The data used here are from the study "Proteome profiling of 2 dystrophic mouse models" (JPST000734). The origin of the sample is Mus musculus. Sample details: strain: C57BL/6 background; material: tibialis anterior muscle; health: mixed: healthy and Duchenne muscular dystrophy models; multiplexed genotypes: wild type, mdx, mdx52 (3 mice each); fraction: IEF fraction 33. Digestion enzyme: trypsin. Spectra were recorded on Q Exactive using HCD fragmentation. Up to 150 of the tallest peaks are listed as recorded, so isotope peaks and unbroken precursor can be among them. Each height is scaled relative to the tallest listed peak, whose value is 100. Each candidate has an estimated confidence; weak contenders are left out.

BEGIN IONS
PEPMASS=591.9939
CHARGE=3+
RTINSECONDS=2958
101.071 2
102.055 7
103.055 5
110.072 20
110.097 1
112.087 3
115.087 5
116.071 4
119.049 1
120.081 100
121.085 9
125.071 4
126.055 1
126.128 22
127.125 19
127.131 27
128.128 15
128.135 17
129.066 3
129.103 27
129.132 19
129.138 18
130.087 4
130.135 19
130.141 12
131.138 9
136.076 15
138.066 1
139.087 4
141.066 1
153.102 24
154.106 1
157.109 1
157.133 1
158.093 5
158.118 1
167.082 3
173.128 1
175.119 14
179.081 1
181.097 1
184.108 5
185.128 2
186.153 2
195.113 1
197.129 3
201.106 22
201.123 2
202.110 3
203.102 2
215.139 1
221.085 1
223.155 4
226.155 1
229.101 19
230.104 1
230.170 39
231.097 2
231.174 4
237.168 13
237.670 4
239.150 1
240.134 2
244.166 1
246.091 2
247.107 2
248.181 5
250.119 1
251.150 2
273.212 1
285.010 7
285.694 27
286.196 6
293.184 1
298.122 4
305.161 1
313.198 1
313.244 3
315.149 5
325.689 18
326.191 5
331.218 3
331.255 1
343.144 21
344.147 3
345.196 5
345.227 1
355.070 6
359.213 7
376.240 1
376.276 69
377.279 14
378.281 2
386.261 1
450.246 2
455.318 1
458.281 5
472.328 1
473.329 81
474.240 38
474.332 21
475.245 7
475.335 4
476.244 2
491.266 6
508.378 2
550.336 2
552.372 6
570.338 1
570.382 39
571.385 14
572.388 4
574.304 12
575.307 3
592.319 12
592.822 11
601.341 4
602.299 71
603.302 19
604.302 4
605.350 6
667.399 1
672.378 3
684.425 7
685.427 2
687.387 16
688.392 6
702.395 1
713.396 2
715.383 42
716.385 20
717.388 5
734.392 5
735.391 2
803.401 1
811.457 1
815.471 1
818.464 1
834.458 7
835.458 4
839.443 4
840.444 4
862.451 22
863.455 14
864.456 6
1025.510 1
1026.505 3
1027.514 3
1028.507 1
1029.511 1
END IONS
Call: (+229.16)-EDQIFPMNPPK(+229.16) [very high, 99%]
Modified residues: a TMT 6/10/11-plex tag on the N-terminus and a TMT 6/10/11-plex tag on K11; Monoisotopic mass: 1772.9537 Da; Mass error: +3.5 ppm; Explained intensity: 75%; Backbone bonds with an ion: 10 of 10; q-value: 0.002; Protein: Myosin-2 (Myh2, G3UW82); Location: 74-84; Species: Mus musculus; Precursor neutral mass: 1772.960 Da; Residues the ladder does not order: none
Peaks accounted for: [(376.276, "y1"), (473.329, "y2"), (237.168, "y2 2+"), (570.382, "y3"), (285.694, "y3 2+"), (684.425, "y4"), (815.471, "y5"), (359.213, "b1"), (474.240, "b2"), (602.299, "b3"), (715.383, "b4"), (862.451, "b5"), (455.318, "y2-H2O"), (552.372, "y3-H2O"), (667.399, "y4-NH3"), (331.218, "a1"), (574.304, "a3"), (687.387, "a4"), (834.458, "a5"), (195.113, "internal PP"), (201.106, "internal PM-CO"), (229.101, "internal PM"), (246.091, "internal MN"), (343.144, "internal PMN"), (101.071, "imm. Q"), (102.055, "imm. E"), (120.081, "imm. F"), (230.170, "whole tag"), (126.128, "reporter"), (127.125, "reporter"), (127.131, "reporter"), (128.128, "reporter"), (128.135, "reporter"), (129.132, "reporter"), (129.138, "reporter"), (130.135, "reporter"), (130.141, "reporter"), (131.138, "reporter"), (121.085, "imm. F 13C"), (202.110, "internal PM-CO 13C"), (230.104, "internal PM 13C"), (231.174, "whole tag 13C"), (237.670, "y2 2+ 13C"), (286.196, "y3 2+ 13C"), (344.147, "internal PMN 13C"), (377.279, "y1 13C"), (378.281, "y1 13C2"), (474.332, "y2 13C"), (475.245, "b2 13C"), (475.335, "y2 13C2"), (476.244, "b2 13C2"), (571.385, "y3 13C"), (572.388, "y3 13C2"), (575.307, "a3 13C"), (603.302, "b3 13C"), (604.302, "b3 13C2"), (685.427, "y4 13C"), (688.392, "a4 13C"), (716.385, "b4 13C"), (717.388, "b4 13C2"), (835.458, "a5 13C"), (863.455, "b5 13C"), (864.456, "b5 13C2")]